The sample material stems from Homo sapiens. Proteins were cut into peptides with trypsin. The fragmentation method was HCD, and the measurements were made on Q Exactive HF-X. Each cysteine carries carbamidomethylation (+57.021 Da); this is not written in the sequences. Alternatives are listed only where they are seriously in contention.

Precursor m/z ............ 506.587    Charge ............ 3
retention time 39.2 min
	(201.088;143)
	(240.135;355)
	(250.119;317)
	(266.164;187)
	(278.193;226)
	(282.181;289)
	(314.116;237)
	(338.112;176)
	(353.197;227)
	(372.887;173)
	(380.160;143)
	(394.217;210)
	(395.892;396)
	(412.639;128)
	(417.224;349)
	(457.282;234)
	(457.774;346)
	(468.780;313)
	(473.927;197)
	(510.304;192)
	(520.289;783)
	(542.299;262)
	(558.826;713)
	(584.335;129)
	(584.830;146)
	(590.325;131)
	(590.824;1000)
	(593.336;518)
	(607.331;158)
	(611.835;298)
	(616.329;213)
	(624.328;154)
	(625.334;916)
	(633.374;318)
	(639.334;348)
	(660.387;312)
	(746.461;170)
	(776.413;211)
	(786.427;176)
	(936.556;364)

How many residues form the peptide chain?
13 residues.

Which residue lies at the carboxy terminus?
K, lysine.

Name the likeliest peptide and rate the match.
GIS(+79.97)PM(+15.99)NR(+6.02)PPLSDK(+4.03)
Posterior probability: 0.99

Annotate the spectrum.
y10++ 590.824
y11-H3PO4++ 625.334
y10-CH4SO++ 558.826
y8+ 936.556
b3-H3PO4+ 240.135
y8++ 468.780
y6+ 660.387
y9++ 542.299
y3+ 353.197
y10+++ 394.217
p-H3PO4+++ 473.927
y2+ 266.164
b3+ 338.112